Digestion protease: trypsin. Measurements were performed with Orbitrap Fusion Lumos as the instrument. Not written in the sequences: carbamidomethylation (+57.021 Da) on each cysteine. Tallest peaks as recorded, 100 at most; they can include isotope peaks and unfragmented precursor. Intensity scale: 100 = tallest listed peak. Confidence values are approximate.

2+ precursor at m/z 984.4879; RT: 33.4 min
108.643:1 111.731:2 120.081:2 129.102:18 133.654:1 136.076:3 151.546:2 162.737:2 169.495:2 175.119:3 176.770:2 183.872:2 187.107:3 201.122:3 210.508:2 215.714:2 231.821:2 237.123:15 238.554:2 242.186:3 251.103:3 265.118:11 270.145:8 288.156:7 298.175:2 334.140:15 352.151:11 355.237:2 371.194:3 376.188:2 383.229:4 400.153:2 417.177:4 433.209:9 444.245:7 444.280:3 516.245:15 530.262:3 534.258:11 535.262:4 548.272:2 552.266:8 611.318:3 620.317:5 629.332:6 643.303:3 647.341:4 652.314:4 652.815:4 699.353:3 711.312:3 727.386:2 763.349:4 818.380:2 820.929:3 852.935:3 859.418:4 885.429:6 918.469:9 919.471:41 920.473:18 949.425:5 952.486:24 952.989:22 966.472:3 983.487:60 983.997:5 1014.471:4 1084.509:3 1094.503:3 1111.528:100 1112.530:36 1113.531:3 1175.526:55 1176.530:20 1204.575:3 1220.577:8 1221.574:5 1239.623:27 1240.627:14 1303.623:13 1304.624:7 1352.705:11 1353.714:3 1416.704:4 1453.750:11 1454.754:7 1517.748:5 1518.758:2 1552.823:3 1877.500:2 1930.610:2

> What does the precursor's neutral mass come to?
In daltons, 1966.961, from (m/z − 1.00728) × 2.

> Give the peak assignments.
y1 = 175.119; y6 = 763.349; y7 = 949.425; y9 = 1175.526; y10 = 1303.623; y10(2+) = 652.314; y11 = 1416.704; y12 = 1517.748; b2 = 265.118; b3 = 352.151; b5 = 552.266; y6-CH4SO = 699.353; y7-CH4SO = 885.429; y8-CH4SO = 1014.471; y9-CH4SO = 1111.528; y10-CH4SO = 1239.623; y10-CH4SO(2+) = 620.317; y10-H2O(2+) = 643.303; y11-CH4SO = 1352.705; y12-CH4SO = 1453.750; y13-CH4SO = 1552.823; b3-H2O = 334.140; b4-H2O = 433.209; b5-H2O = 534.258; b6-H2O = 647.341; a2 = 237.123; precursor-CH4SO(2+) = 952.486; internal SVT-H2O = 270.145; internal SVT = 288.156; Imm-Y = 136.076; b5-H2O M+1 = 535.262; y10(2+) M+1 = 652.815; precursor-CH4SO(2+) M+1 = 952.989; y9-CH4SO M+1 = 1112.530; y9-CH4SO M+2 = 1113.531; y9 M+1 = 1176.530; y10-CH4SO M+1 = 1240.627; y10 M+1 = 1304.624; y11-CH4SO M+1 = 1353.714; y12-CH4SO M+1 = 1454.754; y12 M+1 = 1518.758

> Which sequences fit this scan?
TYSVTIKPEWNVNNM[+15.9949]R (0.99)